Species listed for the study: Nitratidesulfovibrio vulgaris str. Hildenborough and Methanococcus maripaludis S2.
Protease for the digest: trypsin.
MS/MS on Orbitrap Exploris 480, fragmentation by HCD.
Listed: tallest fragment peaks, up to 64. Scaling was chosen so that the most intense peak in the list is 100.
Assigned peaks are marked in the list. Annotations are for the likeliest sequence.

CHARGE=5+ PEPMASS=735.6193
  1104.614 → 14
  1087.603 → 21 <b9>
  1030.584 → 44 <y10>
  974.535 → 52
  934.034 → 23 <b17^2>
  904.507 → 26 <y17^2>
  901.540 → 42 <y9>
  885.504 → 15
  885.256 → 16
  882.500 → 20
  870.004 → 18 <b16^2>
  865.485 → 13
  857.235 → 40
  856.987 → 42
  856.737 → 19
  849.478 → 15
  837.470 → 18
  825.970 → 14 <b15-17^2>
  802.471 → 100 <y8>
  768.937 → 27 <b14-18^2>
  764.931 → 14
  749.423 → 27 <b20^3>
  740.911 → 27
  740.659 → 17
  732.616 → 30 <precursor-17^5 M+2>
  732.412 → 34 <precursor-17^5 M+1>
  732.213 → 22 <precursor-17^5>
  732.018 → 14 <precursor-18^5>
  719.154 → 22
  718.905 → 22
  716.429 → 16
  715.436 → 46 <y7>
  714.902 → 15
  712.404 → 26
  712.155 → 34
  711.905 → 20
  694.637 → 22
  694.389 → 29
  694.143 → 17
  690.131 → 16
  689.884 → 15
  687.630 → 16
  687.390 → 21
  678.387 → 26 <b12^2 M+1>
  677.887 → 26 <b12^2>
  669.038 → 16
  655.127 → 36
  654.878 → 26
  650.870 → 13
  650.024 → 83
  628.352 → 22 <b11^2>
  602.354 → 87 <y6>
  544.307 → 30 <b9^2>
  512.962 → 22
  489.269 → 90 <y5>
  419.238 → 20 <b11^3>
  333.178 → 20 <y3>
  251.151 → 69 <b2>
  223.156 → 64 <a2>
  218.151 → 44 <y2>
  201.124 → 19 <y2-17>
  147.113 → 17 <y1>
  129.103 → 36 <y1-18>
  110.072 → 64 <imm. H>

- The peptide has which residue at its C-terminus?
  The residue is lysine (K).

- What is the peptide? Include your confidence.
  HIITTRVEHPAVLSLAQHLEKNGVEVSLLGVDAK
Estimated confidence: firm, 99%

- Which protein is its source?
  Cysteine desulfurase (DVU_0664, Q72EB4, Nitratidesulfovibrio vulgaris), residues 91 to 124.

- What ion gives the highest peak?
  m/z 802.471 is assigned as y8, that is, the last 8 residues (SLLGVDAK), charge 1+.

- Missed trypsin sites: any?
  2 missed, following R6 and K21.